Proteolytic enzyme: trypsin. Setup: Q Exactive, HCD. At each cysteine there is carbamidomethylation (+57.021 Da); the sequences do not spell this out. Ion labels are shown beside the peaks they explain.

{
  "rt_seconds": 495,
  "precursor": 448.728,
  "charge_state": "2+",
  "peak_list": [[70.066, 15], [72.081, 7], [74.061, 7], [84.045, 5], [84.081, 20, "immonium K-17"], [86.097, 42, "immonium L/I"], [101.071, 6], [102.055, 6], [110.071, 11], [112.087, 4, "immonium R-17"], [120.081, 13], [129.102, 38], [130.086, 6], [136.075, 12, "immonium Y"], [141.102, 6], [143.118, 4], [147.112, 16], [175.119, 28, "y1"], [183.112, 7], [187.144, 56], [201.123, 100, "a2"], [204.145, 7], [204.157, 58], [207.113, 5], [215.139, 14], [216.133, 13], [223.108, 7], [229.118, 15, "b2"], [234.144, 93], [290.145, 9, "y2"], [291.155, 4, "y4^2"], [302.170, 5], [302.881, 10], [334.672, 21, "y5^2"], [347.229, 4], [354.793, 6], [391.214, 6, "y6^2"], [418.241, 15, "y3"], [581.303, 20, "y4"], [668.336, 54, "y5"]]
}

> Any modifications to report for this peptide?
No, none to report.

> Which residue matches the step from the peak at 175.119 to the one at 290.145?
gap=115.026; residue=aspartate (D); residue mass=115.027

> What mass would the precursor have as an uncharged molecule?
895.441 Da = 2 × (m/z − 1.00728).

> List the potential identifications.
{"DLSYKDR": 0.99}

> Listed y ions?
y1, y2, y3, y4, y5 and y6.

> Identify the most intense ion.
You are looking at a2 at m/z 201.123, which corresponds to the first 2 residues (DL), charge 1+, minus CO.